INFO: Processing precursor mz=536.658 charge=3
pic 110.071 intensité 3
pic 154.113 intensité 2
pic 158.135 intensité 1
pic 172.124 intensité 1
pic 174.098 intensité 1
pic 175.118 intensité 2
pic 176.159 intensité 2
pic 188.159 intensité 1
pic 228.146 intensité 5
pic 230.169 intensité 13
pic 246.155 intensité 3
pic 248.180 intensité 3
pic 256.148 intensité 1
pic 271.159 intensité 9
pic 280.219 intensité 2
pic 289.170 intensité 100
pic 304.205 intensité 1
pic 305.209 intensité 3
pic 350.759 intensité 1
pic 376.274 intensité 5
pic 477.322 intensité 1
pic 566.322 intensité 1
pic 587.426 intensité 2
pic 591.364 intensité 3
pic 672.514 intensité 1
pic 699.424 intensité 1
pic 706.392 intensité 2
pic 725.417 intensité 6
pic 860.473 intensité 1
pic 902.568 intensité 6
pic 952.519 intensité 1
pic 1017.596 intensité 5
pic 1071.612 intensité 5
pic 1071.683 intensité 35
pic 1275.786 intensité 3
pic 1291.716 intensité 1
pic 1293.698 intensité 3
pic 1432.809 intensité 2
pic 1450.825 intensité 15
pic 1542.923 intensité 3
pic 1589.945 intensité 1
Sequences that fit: {"(tmt)-K(tmt)LSDDNTK(tmt)": "90%"}
PTMs: a TMT 6/10/11-plex tag on the N-terminus, a TMT 6/10/11-plex tag on K1 and a TMT 6/10/11-plex tag on K8
Calculated monoisotopic mass: 1606.9499 Da
Intensity explained: 15%
Backbone bonds with an ion: 6 of 7
Protein: ADF-H domain-containing protein (NEMVEDRAFT_v1g236760, A7RYS8)
Location: 39-46
Protein's organism: Nematostella vectensis
Neutral mass: 1606.952 Da
Peak annotations: 230.169 tag ion, 350.759 b2^2+, 376.274 y1, 477.322 y2, 566.322 b6^2+, 587.426 b1, 591.364 y3, 672.514 a2, 706.392 y4, 902.568 b4, 1017.596 b5

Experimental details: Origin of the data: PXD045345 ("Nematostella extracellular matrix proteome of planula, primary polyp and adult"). In terms of species, the sample is from Nematostella vectensis. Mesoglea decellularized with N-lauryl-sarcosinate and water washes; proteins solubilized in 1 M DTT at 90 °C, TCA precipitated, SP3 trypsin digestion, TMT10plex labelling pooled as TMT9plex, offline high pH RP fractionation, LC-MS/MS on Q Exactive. Sample details: material: decellularized mesoglea (extracellular matrix). Peptides were produced with trypsin as the protease. Data were collected on Q Exactive.